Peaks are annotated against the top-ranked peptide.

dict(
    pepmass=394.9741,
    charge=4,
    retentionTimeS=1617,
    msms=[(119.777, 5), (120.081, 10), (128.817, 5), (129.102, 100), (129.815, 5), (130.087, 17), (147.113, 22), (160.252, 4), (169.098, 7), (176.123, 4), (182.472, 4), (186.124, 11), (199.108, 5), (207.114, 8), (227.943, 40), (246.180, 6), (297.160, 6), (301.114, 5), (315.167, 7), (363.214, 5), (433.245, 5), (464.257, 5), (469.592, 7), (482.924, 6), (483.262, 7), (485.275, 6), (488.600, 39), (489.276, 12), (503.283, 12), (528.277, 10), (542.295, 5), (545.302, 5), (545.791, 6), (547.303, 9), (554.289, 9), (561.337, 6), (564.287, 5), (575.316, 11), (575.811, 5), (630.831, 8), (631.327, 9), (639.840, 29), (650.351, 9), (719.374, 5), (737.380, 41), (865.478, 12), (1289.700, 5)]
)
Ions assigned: 147.113 [y1 +K], 246.180 [y2 +V], 503.283 [y4 +EQ], 650.351 [y5 +F], 737.380 [y6 +S], 865.478 [y7 +K], 433.245 [y7^2], 575.316 [y10^2 +NGL], 639.840 [y11^2 +E], 469.592 [y12^3 +K], 488.600 [y13^3 +G], 542.295 [b5], 129.102 [y1-H2O], 130.087 [y1-NH3], 485.275 [y4-H2O], 719.374 [y6-H2O], 630.831 [y11-H2O^2], 631.327 [y11-NH3^2], 186.124 [internal-GK], 301.114 [internal-ENG], 315.167 [internal-GKE], 120.081 [imm. F]
Proposed peptide: IGKENGLKSFEQVK
Confidence: firm
Not ruled out: none
Modified residues: none
Formula: C70H117N19O22
Theoretical neutral mass: 1575.8621 Da
Precursor error: +3.3 ppm
Bond coverage: 11 of 13
Observed mass: 1575.867 Da

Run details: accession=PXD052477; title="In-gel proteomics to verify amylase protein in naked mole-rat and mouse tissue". The study's record names Mus musculus and Heterocephalus glaber. The sample: extract: in-gel tryptic digest. The proteins underwent trypsin digestion. Instrument and fragmentation method: Orbitrap Exploris 480, HCD.